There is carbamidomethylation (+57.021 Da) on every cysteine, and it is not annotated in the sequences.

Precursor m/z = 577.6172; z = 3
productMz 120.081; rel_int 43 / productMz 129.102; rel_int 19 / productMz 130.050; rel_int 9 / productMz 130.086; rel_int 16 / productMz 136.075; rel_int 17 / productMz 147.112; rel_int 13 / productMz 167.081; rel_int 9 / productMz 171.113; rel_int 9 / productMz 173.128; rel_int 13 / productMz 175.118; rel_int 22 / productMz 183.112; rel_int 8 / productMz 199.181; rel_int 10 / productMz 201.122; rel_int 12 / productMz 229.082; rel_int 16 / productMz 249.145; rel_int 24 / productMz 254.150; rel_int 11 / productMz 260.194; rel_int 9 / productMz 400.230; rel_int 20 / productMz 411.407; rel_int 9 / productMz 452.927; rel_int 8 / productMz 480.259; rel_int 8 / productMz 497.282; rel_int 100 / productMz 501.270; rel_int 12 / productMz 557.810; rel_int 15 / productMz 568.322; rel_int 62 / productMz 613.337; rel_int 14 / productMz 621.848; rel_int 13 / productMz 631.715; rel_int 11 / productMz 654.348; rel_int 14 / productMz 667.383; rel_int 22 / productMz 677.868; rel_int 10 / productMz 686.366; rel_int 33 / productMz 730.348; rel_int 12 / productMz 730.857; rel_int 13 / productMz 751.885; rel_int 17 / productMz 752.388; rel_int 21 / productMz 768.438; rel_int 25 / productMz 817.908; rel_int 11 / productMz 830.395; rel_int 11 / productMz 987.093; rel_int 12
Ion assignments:
m/z 686.366: y11++
m/z 752.388: y12++ M+1
m/z 129.102: y1-H2O
m/z 751.885: y12++
m/z 130.086: y1-NH3
m/z 229.082: b2
m/z 557.810: y9++
m/z 613.337: y10-NH3++
m/z 147.112: y1
m/z 621.848: y10++
m/z 501.270: y8++
m/z 260.194: y2
Interpretation: (ac)-GEMEQLRQEAEQLK
Match confidence: firm
Other possibilities: none
PTMs: acetylation on the N-terminus
Bond coverage: 7 of 13
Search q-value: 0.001
Organism: Mus musculus
Neutral mass: 1729.830 Da
Order not shown by the fragments: G1-E2, R7-Q12

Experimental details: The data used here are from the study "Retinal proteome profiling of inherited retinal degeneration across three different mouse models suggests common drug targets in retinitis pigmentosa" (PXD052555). Sample source (organism): Mus musculus. Conditions of this sample: material: retina; genotype: wild type; health: healthy; time: postnatal day 38; setting: dark rearing to postnatal day 28, then cyclic light rearing for 9 days; sex: female. Digestion: trypsin. MS instrument: Q Exactive | fragmentation: HCD.